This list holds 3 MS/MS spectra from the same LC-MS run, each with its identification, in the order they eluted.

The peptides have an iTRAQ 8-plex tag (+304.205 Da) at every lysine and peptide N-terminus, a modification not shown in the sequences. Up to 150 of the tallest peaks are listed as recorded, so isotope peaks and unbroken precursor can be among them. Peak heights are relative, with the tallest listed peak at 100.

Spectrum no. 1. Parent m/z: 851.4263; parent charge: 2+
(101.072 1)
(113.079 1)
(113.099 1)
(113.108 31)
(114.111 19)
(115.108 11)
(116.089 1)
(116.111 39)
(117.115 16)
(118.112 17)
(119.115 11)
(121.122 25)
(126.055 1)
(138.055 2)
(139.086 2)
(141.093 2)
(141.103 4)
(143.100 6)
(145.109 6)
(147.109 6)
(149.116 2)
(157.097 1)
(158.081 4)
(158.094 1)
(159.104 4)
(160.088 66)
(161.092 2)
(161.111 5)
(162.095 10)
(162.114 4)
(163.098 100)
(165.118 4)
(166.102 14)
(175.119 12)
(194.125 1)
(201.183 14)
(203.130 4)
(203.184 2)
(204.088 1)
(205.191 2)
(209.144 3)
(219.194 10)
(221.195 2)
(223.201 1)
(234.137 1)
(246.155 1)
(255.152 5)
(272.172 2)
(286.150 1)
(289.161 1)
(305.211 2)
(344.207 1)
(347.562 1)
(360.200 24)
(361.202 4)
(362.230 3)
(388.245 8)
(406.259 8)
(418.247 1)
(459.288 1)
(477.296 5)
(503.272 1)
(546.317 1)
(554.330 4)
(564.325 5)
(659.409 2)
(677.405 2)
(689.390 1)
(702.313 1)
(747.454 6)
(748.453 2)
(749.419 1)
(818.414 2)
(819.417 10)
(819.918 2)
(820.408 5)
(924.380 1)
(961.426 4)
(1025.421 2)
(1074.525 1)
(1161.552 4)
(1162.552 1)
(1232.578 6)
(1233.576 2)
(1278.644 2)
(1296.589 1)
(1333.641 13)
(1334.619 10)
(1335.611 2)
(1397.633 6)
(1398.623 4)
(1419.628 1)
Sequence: TASLTSAGSM(ox)DGQR
Assignment confidence: fairly confident
Matched intensity: 42% | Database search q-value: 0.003 | Observed mass: 1700.838 Da | Order taken from the database: S6-D11, G12-Q13
Interpreted peaks: 116.111 = reporter ion, 113.108 = reporter ion, 121.122 = reporter ion, 360.200 = y3, 114.111 = reporter ion, 118.112 = reporter ion, 117.115 = reporter ion, 175.119 = y1, 119.115 = reporter ion, 115.108 = reporter ion, 819.417 = precursor-CH4SO 2+, 406.259 = b1, 1232.578 = y13-CH4SO, 477.296 = b2, 564.325 = b3, 1161.552 = y12-CH4SO, 361.202 = y3 M+1, 961.426 = y10-CH4SO, 659.409 = b4-H2O, 1233.576 = y13-CH4SO M+1, 819.918 = precursor-CH4SO 2+ M+1, 1025.421 = y10, 305.211 = cleaved tag, 1278.644 = b11-CH4SO, 677.405 = b4, 1162.552 = y12-CH4SO M+1, 924.380 = y9, 1296.589 = y13, 546.317 = b3-H2O, 101.072 = Q immonium, 286.150 = y2-NH3, 158.094 = y1-NH3, 459.288 = b2-H2O, 702.313 = y7-CH4SO

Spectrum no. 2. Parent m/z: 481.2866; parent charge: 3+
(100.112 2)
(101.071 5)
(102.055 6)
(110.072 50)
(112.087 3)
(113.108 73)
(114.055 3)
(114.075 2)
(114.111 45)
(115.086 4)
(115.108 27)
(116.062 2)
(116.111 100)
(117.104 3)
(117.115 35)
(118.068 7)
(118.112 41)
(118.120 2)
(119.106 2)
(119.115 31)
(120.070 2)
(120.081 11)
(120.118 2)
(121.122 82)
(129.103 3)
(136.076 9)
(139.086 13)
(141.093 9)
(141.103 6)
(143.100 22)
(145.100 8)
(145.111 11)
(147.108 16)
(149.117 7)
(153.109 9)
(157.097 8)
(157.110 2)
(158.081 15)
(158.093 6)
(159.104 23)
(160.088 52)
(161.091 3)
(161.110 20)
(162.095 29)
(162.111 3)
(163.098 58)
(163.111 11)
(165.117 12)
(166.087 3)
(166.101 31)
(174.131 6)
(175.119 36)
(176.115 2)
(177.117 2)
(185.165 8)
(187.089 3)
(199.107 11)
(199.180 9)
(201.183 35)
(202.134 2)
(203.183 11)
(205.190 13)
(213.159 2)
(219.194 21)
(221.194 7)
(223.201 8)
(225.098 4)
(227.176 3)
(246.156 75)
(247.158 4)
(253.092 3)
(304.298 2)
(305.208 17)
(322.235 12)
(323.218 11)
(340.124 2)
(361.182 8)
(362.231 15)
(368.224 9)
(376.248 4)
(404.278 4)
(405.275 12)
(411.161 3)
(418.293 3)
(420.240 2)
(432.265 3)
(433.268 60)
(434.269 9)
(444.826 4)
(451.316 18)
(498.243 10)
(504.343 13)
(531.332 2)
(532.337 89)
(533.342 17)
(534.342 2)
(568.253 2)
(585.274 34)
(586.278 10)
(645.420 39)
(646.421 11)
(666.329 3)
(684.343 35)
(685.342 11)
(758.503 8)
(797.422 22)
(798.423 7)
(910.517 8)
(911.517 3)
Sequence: GAVIIVSHDAR
Assignment confidence: confident
Matched intensity: 63% | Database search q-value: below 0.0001 | Observed mass: 1440.838 Da | Order taken from the database: none
Interpreted peaks: 116.111 = reporter ion, 532.337 = b3, 121.122 = reporter ion, 246.156 = y2, 113.108 = reporter ion, 433.268 = b2, 110.072 = H immonium, 114.111 = reporter ion, 118.112 = reporter ion, 645.420 = b4, 175.119 = y1, 684.343 = y6, 117.115 = reporter ion, 585.274 = y5, 119.115 = reporter ion, 115.108 = reporter ion, 797.422 = y7, 533.342 = b3 M+1, 362.231 = b1, 504.343 = a3, 405.275 = a2, 685.342 = y6 M+1, 646.421 = b4 M+1, 586.278 = y5 M+1, 498.243 = y4, 199.180 = int. II-CO, 434.269 = b2 M+1, 758.503 = b5, 361.182 = y3, 185.165 = int. VI-CO, 910.517 = y8, 798.423 = y7 M+1, 158.093 = y1-NH3, 247.158 = y2 M+1, 225.098 = int. SH, 112.087 = R-NH3 immonium, 253.092 = int. HD, 227.176 = int. II, 911.517 = y8 M+1, 666.329 = y6-H2O, 411.161 = int. SHDA, 117.104 = reporter ion, 534.342 = b3 M+2, 120.118 = reporter ion, 340.124 = int. SHD, 119.106 = reporter ion, 568.253 = y5-NH3, 118.120 = reporter ion, 213.159 = int. VI

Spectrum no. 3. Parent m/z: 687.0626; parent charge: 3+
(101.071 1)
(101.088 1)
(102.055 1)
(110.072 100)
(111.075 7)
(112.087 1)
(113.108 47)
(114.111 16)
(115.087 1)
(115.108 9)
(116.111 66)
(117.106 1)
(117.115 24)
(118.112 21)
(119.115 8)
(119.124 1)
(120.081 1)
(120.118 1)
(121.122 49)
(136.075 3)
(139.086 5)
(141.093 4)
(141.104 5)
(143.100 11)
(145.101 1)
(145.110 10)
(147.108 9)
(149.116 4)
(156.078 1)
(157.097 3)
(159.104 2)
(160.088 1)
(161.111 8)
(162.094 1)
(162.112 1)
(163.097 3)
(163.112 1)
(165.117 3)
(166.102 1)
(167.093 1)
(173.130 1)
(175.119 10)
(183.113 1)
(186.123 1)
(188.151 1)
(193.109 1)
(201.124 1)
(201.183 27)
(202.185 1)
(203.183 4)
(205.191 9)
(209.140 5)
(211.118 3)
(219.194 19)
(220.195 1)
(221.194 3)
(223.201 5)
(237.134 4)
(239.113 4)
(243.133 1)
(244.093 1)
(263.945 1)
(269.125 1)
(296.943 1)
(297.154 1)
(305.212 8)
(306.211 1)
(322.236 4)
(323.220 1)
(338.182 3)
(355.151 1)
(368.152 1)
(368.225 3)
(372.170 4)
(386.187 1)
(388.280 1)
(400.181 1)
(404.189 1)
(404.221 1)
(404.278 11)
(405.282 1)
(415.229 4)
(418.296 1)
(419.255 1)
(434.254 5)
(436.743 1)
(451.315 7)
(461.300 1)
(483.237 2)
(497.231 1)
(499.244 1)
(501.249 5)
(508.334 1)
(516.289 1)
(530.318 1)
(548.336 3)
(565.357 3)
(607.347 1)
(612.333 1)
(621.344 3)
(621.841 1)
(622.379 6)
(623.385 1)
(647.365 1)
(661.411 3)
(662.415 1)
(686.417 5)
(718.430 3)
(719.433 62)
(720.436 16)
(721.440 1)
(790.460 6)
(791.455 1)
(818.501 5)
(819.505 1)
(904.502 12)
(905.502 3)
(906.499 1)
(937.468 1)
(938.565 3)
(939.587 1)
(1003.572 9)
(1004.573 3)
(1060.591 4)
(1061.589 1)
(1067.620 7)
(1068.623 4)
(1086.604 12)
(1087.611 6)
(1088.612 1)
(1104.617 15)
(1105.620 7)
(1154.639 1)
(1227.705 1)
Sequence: VGSLENVTHVPGGGK
Assignment confidence: confident
Matched intensity: 71% | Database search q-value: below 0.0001 | Observed mass: 2058.166 Da | Order taken from the database: none
Interpreted peaks: 110.072 = H immonium, 116.111 = reporter ion, 719.433 = y5, 121.122 = reporter ion, 113.108 = reporter ion, 117.115 = reporter ion, 118.112 = reporter ion, 114.111 = reporter ion, 720.436 = y5 M+1, 1104.617 = b8, 1086.604 = b8-H2O, 904.502 = b6, 404.278 = b1, 1003.572 = b7, 115.108 = reporter ion, 119.115 = reporter ion, 305.212 = cleaved tag, 451.315 = y1, 1105.620 = b8 M+1, 111.075 = H immonium M+1, 1087.611 = b8-H2O M+1, 790.460 = b5, 622.379 = y4, 209.140 = int. HV-CO, 818.501 = y6, 237.134 = int. HV, 239.113 = int. TH, 211.118 = int. TH-CO, 661.411 = b4, 905.502 = b6 M+1, 338.182 = int. VTH, 1004.573 = b7 M+1, 565.357 = y3, 548.336 = b3, 621.344 = b9 2+, 120.118 = reporter ion, 721.440 = y5 M+2, 819.505 = y6 M+1, 102.055 = E immonium, 1088.612 = b8-H2O M+2, 623.385 = y4 M+1, 117.106 = reporter ion, 461.300 = b2, 508.334 = y2, 612.333 = b9-H2O 2+, 269.125 = int. PGGG, 662.415 = b4 M+1, 621.841 = b9 2+ M+1, 201.124 = int. SL, 183.113 = int. SL-H2O, 530.318 = b3-H2O, 906.499 = b6 M+2, 405.282 = b1 M+1, 173.130 = int. SL-CO, 243.133 = int. LE, 244.093 = int. EN

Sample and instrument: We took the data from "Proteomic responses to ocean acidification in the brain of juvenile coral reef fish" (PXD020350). This sample is of Acanthochromis polyacanthus origin. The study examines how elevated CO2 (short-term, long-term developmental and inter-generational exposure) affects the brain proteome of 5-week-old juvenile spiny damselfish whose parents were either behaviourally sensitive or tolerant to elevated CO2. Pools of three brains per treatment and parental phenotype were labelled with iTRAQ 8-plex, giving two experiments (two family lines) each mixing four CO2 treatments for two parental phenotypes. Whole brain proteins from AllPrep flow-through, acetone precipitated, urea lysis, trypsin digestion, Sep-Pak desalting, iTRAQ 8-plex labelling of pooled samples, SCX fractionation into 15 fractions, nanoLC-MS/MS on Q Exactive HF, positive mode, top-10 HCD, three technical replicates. Conditions of this sample: material: whole brain; time: juvenile, 5 weeks old; extract: protein, tryptic peptides, SCX fractionated; mixed channels: control and elevated CO2 (short-term, long-term, inter-generational) for sensitive and tolerant parental phenotypes. Digestion enzyme: trypsin. Spectra from Q Exactive HF.